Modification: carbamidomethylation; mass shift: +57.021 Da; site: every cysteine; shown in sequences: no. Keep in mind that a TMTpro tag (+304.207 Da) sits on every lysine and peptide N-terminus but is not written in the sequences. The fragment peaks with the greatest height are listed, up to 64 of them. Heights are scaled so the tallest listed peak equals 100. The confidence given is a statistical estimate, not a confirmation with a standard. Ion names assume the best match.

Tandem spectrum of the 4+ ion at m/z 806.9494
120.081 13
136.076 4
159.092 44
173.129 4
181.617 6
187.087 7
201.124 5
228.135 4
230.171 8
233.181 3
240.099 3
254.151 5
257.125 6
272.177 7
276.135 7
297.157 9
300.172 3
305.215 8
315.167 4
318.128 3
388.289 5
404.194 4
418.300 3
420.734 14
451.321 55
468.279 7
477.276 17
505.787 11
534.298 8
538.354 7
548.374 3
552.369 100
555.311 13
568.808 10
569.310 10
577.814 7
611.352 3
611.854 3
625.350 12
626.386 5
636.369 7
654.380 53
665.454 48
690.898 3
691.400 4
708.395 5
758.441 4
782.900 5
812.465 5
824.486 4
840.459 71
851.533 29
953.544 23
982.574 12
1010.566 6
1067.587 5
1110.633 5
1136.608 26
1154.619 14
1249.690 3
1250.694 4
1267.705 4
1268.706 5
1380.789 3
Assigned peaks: y1 (451.321) | y2 (552.369) | y3 (665.454) | y4 (851.533) | y5 (982.574) | y6 (1110.633) | b1 (468.279) | b2 (555.311) | b3 (654.380) | b4 (840.459) | b5 (953.544) | b6 (1010.566) | b7 (1067.587) | b8 (1154.619) | b9 (1267.705) | b10 (1380.789) | b3-18 (636.369) | b9-18 (1249.690) | a3 (626.386) | a4 (812.465) | int. SI-28 (173.129) | int. SI (201.124) | int. IGG (228.135) | int. QQ (257.125) | int. WI-28 (272.177) | int. FQ (276.135) | int. WI (300.172) | int. IGGS (315.167) | int. MW (318.128) | int. FQQ (404.194) | Imm-F (120.081) | Imm-Y (136.076) | Imm-W (159.092) | intact tag (305.215) | b9-18 isotope (1250.694) | b9 isotope (1268.706)
Candidate peptides:
1. YSVWIGGSILASLSTFQQMWITK (confidence 0.99)
Mods: only the fixed ones | Elemental formula: C139[13C]14H236N30[15N]4O39S | Error: +2.6 ppm | Intensity explained: 74% | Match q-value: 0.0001 | Species: Mus musculus | Order taken from the database: A11-Q17

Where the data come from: The sample material stems from Mus musculus. Conditions of this sample: strain: C57BL/6J; material: substantia nigra; extract: phosphopeptide enrichment (Fe-NTA); method: TMTpro multiplex, Orbitrap LC-MS/MS; mixed conditions: alpha-synuclein monomer or preformed fibril injection, normoxia (21% oxygen) or hypoxia (11% oxygen). Proteins were digested with trypsin. Precursors were fragmented using HCD.